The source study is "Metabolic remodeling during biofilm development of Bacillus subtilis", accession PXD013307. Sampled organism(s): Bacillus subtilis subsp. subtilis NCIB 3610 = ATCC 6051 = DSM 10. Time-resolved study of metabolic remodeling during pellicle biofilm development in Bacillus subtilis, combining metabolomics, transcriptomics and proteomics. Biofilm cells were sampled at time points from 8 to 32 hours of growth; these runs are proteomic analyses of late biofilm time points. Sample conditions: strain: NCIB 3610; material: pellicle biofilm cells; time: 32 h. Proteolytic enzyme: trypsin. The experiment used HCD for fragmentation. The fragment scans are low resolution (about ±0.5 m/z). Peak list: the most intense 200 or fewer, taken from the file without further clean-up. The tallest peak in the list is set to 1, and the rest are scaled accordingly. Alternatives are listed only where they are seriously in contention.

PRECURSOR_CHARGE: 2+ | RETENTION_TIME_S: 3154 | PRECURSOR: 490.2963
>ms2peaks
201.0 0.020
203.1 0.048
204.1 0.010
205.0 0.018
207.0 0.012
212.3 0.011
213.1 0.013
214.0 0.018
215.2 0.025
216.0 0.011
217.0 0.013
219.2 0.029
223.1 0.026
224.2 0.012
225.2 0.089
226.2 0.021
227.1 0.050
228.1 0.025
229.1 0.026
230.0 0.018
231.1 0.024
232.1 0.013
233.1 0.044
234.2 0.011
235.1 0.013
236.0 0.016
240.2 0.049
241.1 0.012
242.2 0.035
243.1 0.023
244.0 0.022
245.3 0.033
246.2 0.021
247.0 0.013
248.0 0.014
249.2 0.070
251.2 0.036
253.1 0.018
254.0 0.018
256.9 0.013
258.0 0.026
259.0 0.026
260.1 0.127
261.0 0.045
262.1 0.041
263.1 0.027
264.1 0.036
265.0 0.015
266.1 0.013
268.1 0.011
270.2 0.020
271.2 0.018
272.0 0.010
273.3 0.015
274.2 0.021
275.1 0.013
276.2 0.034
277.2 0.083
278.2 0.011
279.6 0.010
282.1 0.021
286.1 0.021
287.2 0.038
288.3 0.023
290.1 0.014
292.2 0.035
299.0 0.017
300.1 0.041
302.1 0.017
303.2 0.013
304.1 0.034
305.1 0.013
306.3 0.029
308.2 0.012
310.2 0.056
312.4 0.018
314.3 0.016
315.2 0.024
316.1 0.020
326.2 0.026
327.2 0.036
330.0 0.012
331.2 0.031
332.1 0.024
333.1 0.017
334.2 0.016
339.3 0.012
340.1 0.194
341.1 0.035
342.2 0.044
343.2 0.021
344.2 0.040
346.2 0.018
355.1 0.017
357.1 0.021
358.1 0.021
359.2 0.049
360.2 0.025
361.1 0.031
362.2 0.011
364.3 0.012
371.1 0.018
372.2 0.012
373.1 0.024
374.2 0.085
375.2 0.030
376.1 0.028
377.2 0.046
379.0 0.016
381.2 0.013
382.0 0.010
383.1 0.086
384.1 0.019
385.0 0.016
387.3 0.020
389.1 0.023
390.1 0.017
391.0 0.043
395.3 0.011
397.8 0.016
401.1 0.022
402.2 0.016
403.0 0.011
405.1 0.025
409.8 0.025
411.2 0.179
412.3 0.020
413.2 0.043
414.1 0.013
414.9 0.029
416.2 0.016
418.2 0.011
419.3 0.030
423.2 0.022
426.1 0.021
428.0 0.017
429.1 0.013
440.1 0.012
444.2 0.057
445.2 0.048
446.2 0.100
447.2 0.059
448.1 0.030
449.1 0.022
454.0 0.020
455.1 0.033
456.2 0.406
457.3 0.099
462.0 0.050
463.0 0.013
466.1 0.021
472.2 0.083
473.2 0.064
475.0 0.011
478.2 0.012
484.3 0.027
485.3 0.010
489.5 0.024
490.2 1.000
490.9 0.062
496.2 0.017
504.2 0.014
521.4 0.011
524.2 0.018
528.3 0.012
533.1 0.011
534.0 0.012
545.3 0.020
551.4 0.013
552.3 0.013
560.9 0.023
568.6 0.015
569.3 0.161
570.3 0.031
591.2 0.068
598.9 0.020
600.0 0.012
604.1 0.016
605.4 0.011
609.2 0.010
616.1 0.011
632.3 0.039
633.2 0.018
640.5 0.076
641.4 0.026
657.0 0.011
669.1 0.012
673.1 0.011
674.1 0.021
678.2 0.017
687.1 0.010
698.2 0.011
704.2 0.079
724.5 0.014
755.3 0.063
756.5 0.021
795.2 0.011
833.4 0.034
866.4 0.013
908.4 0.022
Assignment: [Gln->pyro-Glu]-QIDALPVIK
Chance of being right: 99%
Mods: cyclisation to pyroglutamate on the N-terminus
Precursor error: +3.1 ppm
Intensity explained: 23%
Bonds covered: 7 of 8
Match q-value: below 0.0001
Species: Bacillus subtilis
Observed mass: 978.578 Da
Residues whose order the peaks leave open: Q1-I2
Assignments: y4+ 456.2 | b3+ 340.1 | b4+ 411.2 | y5+ 569.3 | y2+ 260.1 | y4+ M+1 457.3 | b2+ 225.2 | y6+ 640.5 | y7+ 755.3 | y3+ 359.2 | y3-NH3+ 342.2 | y2-H2O+ 242.2 | b8+ 833.4 | y5+ M+1 570.3 | y6+ M+1 641.4 | y7+ M+1 756.5 | b4+ M+1 412.3